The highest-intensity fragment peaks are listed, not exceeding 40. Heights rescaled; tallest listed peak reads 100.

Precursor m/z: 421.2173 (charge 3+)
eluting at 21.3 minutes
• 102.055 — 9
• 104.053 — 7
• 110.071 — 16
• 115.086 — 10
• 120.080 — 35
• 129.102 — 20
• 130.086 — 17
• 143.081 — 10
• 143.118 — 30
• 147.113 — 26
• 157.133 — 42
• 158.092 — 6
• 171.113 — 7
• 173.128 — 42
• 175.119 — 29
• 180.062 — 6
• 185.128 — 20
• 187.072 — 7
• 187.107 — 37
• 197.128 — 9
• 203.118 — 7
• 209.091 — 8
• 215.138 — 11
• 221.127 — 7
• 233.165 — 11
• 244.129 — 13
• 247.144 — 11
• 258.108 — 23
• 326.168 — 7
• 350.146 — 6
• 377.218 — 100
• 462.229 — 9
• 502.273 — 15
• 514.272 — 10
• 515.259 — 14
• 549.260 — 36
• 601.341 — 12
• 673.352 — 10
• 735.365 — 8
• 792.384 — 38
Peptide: LAADVGK[Carboxymethyl]SGTER, probability 75%
Peak labels:
y1 175.119
y4 462.229
y5 549.260
y6 735.365
y7 792.384
b2 185.128
y1-NH3 158.092
a2 157.133
AAD internal 258.108
immonium E 102.055

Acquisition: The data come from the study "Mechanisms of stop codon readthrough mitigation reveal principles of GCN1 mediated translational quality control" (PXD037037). Species in the dataset: Caenorhabditis elegans and Homo sapiens. Digestion: trypsin. Acquisition details: instrument Q Exactive HF, fragmentation HCD.